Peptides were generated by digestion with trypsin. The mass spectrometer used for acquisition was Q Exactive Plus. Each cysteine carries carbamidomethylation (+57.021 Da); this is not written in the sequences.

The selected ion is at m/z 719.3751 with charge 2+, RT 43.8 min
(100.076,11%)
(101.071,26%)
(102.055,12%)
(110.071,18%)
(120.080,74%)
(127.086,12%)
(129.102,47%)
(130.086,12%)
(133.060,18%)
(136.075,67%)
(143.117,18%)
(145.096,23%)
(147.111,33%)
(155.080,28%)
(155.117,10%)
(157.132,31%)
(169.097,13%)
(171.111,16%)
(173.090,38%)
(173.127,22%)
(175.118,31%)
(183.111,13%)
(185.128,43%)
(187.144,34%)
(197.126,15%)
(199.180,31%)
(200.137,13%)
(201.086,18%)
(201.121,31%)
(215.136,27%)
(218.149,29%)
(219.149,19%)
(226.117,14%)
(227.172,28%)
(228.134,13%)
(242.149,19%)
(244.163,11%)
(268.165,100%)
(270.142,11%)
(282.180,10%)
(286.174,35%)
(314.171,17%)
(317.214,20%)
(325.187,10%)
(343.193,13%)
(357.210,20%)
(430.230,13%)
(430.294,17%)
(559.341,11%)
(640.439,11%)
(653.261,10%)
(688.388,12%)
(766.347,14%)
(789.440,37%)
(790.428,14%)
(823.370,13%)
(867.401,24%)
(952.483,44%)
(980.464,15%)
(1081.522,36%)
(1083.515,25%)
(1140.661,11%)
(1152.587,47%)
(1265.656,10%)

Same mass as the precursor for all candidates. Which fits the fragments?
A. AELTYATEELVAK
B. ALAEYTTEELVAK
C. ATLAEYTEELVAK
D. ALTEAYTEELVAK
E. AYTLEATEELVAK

C: ATLAEYTEELVAK. Matches among the b and y ions: 9 for A, 8 for B, 14 for C, 11 for D and 7 for E.

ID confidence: 0.99
Peak assignments:
147.11,y1
218.15,y2
317.21,y3
430.29,y4
559.34,y5
688.39,y6
789.44,y7
952.48,y8
1081.52,y9
1152.59,y10
1265.66,y11
173.09,b2
286.17,b3
357.21,b4
129.10,y1-H2O
130.09,y1-NH3
200.14,y2-H2O
201.12,y2-NH3
155.08,b2-H2O
268.17,b3-H2O
145.10,a2
143.12,VA-CO internal
157.13,LA-CO internal
171.11,VA internal
185.13,LA internal
187.14,TL-CO internal
197.13,TL-H2O internal
201.09,AE internal
215.14,TL internal
314.17,LAE internal
102.06,immonium E
136.08,immonium Y